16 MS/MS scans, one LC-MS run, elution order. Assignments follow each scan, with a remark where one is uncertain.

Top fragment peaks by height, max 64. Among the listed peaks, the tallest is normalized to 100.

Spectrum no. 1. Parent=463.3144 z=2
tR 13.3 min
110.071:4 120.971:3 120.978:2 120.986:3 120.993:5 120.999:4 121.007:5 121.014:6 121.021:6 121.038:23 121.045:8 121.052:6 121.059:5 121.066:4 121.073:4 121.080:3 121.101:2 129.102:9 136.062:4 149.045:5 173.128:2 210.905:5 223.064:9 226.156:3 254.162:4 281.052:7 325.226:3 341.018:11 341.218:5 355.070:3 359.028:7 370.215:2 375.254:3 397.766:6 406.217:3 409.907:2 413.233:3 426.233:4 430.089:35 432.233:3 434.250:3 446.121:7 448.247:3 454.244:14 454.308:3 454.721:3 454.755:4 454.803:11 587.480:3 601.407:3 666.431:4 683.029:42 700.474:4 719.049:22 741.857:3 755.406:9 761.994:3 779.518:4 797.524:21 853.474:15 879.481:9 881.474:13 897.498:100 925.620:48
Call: KPVVKNIK
Chance of being right: 0.60
Other candidates: KPVKKNVL (0.10)
Precursor neutral mass: 924.614 Da
Annotated peaks (best match): y5 601.407, y6 700.474, y7 797.524, b2 226.156, b3 325.226, b6 666.431, b7 779.518, y1-H2O 129.102, precursor-H2O 2+ 454.308, precursor-NH3 2+ 454.803, precursor 925.620

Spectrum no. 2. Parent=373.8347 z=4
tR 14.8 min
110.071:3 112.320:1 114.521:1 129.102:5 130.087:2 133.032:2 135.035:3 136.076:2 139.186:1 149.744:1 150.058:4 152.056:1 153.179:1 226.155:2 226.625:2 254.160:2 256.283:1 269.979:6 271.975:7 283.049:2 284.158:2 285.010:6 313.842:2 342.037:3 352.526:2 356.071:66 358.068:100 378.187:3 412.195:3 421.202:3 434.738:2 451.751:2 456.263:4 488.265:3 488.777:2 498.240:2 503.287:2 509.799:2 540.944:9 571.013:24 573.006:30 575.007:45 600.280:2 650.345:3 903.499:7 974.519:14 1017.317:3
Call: unassigned
Precursor neutral mass: 1491.310 Da

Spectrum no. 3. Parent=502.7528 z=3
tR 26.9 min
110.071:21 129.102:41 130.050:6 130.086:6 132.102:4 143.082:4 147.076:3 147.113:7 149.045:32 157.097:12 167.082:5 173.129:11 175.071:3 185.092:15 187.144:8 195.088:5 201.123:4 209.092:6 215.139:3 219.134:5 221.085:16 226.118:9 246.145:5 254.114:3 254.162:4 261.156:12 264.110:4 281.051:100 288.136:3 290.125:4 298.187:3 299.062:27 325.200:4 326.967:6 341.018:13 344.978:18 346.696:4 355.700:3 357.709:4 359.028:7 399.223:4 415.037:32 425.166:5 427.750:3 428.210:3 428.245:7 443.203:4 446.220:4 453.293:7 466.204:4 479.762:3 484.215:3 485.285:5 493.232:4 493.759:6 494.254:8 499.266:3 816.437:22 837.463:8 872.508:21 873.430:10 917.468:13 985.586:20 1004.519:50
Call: unknown
Precursor neutral mass: 1505.237 Da

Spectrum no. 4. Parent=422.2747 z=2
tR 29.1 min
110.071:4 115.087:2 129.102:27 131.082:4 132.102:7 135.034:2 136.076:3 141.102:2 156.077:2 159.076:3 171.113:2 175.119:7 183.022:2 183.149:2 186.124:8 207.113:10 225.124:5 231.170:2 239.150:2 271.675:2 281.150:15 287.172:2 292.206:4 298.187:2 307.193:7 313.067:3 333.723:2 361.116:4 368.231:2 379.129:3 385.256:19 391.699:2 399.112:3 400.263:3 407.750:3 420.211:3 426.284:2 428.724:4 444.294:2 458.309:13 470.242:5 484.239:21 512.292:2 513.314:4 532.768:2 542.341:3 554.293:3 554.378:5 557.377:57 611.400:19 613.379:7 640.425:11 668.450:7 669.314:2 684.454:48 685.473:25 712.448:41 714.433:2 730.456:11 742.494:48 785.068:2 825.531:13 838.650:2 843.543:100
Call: TGKVRAVI
Chance of being right: 0.95
Other candidates: none
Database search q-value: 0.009
Precursor neutral mass: 842.535 Da
Order not shown by the fragments: none
Annotated peaks: y1 132.102, y2 231.170, y4 458.309, y5 557.377, y6 685.473, y7 742.494, b2 159.076, b3 287.172, b5 542.341, b5 2+ 271.675, b6 613.379, b6 2+ 307.193, b7 712.448, y6-NH3 668.450, b4-H2O 368.231, b6-H2O 2+ 298.187, a2 131.082, a7 684.454, precursor 843.543, int. VRAV 426.284

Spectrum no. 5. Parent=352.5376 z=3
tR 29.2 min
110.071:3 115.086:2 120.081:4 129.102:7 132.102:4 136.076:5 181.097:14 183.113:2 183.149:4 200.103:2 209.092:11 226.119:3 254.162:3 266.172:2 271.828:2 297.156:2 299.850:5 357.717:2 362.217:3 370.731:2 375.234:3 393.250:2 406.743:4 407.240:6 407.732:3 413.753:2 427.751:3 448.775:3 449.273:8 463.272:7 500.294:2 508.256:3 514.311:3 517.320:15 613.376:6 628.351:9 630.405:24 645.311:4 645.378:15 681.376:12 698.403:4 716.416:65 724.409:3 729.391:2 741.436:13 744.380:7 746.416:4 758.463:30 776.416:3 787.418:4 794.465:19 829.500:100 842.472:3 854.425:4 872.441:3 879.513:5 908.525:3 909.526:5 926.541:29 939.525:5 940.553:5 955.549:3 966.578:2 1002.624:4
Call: EPAQVRSRL
Chance of being right: 0.99
Other candidates: none
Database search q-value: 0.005
Precursor neutral mass: 1054.591 Da
Order not shown by the fragments: E1-P2, S7-R8
Annotated peaks: y1 132.102, y3 375.234, y4 2+ 266.172, y5 630.405, y6 758.463, y7 829.500, y4-NH3 514.311, y5-NH3 613.376, y6-NH3 741.436, y6-H2O 2+ 370.731, y7-NH3 2+ 406.743, y8-NH3 909.526, b2-H2O 209.092, int. AQ 200.103, int. PAQ 297.156

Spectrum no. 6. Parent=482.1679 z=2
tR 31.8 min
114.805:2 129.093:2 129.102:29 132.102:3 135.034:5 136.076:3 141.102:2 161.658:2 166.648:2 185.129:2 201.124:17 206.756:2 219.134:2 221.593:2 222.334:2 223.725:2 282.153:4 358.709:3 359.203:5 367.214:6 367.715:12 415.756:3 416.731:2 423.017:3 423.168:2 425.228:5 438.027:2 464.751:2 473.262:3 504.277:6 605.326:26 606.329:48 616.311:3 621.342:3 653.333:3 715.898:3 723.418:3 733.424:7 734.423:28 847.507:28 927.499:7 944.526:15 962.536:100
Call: no peptide assigned
Precursor neutral mass: 962.321 Da

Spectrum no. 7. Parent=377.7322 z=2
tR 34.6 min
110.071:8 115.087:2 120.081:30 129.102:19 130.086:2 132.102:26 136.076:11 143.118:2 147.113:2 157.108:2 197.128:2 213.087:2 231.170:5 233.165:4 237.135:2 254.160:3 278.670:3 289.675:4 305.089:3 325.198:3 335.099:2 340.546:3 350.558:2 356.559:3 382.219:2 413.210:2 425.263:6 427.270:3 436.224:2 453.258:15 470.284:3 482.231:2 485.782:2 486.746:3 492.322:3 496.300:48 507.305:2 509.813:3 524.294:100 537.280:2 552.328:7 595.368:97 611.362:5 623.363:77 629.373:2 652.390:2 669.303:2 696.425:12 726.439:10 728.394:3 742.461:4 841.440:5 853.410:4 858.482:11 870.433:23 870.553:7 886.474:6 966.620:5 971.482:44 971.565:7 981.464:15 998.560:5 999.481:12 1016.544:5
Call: APRGAAVL
Chance of being right: 0.90
Other candidates: none
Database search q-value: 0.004
Precursor neutral mass: 753.450 Da
Order not shown by the fragments: A1-R3
Annotated peaks: y1 132.102, y2 231.170, b3 325.198, b4 382.219, b5 453.258, b6 524.294, b7 623.363, a5 425.263, a6 496.300, a7 595.368, int. PRGAAV 552.328

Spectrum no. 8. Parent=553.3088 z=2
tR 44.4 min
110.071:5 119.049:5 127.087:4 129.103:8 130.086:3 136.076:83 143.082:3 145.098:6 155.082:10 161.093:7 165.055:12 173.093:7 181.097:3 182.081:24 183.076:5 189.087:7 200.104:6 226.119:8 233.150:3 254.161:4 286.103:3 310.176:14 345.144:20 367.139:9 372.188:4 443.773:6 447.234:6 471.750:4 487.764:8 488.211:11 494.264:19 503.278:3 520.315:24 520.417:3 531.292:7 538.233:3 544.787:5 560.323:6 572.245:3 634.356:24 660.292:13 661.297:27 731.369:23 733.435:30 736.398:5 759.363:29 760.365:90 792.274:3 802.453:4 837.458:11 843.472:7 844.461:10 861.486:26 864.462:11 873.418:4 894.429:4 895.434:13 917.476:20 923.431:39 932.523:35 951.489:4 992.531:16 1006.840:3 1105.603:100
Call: none found
Precursor neutral mass: 1104.603 Da

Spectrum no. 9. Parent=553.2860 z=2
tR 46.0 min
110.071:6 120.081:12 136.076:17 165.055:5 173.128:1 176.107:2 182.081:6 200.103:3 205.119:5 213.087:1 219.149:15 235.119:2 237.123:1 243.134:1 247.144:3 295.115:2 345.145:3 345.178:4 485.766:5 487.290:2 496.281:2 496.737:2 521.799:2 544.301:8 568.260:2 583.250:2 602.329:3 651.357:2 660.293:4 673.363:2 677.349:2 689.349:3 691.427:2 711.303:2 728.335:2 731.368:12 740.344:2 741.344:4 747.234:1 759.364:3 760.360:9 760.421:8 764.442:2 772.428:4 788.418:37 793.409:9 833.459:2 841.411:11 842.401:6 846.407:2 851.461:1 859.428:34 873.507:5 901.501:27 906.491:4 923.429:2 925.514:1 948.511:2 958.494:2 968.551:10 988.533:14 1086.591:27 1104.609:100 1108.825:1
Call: FVQEDRAQL
Chance of being right: 0.99
Other candidates: none
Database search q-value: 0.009
Precursor neutral mass: 1104.557 Da
Order not shown by the fragments: D5-A7, Q8-L9
Annotated peaks: y5 602.329, y6 731.368, y7 859.428, y8 958.494, b2 247.144, b7 846.407, y2-NH3 243.134, y7-H2O 841.411, y7-NH3 842.401, a2 219.149, immonium F 120.081

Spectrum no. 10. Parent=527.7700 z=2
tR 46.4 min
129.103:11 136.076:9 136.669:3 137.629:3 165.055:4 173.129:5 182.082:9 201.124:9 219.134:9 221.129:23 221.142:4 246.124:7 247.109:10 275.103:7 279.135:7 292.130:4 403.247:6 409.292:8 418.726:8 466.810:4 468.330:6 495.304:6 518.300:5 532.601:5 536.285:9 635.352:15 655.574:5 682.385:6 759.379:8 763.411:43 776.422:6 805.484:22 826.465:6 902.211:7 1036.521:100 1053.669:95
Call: QYGAVRTPY
Chance of being right: 0.95
Other candidates: none
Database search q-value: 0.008
Precursor neutral mass: 1053.525 Da
Order not shown by the fragments: Q1-Y2, G3-A4, R6-T7
Annotated peaks: y1 182.082, y2 279.135, y4 536.285, y5 635.352, y7 763.411, b2 292.130, b2-NH3 275.103, b7-NH3 759.379, immonium Y 136.076

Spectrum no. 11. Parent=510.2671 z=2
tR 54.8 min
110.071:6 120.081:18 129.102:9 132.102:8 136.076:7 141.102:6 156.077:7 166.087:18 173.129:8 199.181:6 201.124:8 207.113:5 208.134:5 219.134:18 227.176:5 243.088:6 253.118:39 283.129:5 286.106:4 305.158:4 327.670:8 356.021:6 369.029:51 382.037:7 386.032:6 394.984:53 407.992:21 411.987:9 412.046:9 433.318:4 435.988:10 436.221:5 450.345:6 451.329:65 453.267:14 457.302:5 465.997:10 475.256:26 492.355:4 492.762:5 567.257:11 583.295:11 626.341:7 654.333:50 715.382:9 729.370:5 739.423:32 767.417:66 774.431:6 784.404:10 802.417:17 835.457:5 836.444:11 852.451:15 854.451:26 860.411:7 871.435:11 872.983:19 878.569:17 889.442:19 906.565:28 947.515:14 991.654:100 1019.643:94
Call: SGGARPGALSF
Chance of being right: 0.60
Other candidates: RPSQNAISF (0.25)
Precursor neutral mass: 1018.520 Da
Annotated peaks (best match): y1 166.087, y2 253.118, b7 583.295, b8 654.333, b8 2+ 327.670, b9 767.417, b10 854.451, b10-H2O 836.444, a8 626.341, a9 739.423, immonium F 120.081

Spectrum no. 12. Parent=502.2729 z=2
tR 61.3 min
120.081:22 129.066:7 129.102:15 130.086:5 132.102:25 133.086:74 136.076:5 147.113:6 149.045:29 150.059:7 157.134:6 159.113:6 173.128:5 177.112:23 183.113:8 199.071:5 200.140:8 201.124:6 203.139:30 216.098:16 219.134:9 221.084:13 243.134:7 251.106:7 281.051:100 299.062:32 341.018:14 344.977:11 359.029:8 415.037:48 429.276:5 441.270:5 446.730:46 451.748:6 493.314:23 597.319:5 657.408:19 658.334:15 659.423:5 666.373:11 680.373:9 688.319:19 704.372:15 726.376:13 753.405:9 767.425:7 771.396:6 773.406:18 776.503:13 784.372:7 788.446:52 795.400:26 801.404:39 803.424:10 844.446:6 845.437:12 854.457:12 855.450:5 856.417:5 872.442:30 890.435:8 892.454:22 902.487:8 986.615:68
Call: TNMNRALAL
Chance of being right: 0.95
Other candidates: none
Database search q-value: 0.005
Precursor neutral mass: 1002.531 Da
Order not shown by the fragments: N4-A6
Annotated peaks: y1 132.102, y2 203.139, y6 657.408, y7 788.446, y8 902.487, y8 2+ 451.748, b2 216.098, b6 688.319, b7 801.404, b8 872.442, b2-NH3 199.071, b7-NH3 784.372, a7 773.406, a8 844.446

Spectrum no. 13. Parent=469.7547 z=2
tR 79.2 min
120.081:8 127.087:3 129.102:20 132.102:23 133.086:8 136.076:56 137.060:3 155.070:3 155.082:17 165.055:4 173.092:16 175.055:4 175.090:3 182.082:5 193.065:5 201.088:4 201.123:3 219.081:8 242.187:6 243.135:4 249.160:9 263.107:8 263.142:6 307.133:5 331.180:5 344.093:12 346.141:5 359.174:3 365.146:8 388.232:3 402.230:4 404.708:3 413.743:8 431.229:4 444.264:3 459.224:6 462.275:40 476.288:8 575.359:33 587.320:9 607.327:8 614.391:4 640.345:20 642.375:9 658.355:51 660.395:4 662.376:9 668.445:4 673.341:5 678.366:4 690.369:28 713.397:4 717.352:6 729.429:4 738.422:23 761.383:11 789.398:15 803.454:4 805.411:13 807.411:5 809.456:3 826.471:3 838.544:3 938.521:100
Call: EAYLKAML
Chance of being right: 0.99
Other candidates: none
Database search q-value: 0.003
Precursor neutral mass: 937.495 Da
Order not shown by the fragments: K5-A6
Annotated peaks: y1 132.102, y2 263.142, y4 462.275, y5 575.359, y6 738.422, y7 809.456, b2 201.088, b7 807.411, y4-H2O 444.264, b3-H2O 346.141, b4-H2O 459.224, b5-H2O 587.320, b6-H2O 658.355, b7-H2O 789.398, a2 173.092, int. LK 242.187, int. KAM 331.180, int. AYLK 476.288, immonium Y 136.076

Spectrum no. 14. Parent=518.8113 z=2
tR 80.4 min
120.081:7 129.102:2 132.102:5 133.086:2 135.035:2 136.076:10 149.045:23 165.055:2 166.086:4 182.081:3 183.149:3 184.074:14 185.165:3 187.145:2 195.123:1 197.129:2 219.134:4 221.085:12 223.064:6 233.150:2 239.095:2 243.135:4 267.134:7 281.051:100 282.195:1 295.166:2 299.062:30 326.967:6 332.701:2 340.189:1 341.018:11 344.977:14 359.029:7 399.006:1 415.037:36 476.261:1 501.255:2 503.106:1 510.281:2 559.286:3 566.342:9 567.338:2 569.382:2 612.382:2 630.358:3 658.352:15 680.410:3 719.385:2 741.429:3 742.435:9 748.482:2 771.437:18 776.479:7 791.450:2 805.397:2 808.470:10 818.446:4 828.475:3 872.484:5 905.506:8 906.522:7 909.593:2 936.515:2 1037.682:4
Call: no reliable match
Precursor neutral mass: 1035.608 Da

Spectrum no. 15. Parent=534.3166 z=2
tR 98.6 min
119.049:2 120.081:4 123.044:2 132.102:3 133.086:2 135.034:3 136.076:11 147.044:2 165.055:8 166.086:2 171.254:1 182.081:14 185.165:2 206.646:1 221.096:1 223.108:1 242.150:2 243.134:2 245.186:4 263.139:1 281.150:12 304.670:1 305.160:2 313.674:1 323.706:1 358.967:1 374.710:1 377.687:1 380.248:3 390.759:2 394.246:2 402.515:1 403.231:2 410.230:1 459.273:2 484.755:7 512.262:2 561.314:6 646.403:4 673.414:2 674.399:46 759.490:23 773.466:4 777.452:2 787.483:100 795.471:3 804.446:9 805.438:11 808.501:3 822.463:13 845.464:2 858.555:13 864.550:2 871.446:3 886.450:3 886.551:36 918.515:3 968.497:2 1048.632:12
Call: FRVSAIIVY
Chance of being right: 0.85
Other candidates: none
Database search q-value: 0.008
Precursor neutral mass: 1066.619 Da
Order not shown by the fragments: F1-A5
Annotated peaks: y1 182.081, y2 281.150, b5 561.314, b6 674.399, b7 787.483, b7 2+ 394.246, b8 886.551, y2-H2O 263.139, a6 646.403, a7 759.490, a8 858.555, immonium F 120.081, immonium Y 136.076

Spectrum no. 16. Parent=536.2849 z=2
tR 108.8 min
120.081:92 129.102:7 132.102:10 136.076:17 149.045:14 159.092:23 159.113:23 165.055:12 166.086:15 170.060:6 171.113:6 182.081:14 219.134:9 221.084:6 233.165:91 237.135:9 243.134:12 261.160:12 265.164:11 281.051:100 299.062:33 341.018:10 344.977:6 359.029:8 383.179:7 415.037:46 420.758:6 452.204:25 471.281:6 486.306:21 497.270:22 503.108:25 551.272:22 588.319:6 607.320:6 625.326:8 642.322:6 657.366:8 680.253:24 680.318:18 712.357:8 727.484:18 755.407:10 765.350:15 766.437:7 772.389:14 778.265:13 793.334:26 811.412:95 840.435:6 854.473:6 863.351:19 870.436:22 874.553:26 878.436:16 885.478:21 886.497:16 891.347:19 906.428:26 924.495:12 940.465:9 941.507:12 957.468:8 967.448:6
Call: FLWQHVEL
Chance of being right: 0.99
Other candidates: none
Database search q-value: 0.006
Precursor neutral mass: 1070.555 Da
Order not shown by the fragments: none
Annotated peaks: y1 132.102, y4 497.270, y5 625.326, y7 924.495, b2 261.160, b5 712.357, b6 811.412, b7 940.465, y2-H2O 243.134, y5-H2O 607.320, a2 233.165, int. WQH 452.204, int. WQHV 551.272, immonium F 120.081, immonium W 159.092

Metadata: The biological material was derived from Homo sapiens. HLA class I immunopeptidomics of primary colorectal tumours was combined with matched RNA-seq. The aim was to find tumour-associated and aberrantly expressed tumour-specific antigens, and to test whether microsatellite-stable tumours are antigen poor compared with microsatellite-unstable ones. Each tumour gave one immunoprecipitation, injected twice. Experimental condition: material: primary tumor tissue (colon); clinical group: colorectal adenocarcinoma; extract: HLA class I peptides (W6/32 immunoprecipitation). Was there a digestion step? No, the peptides were measured without protease treatment. Instrument used: Orbitrap Ascend.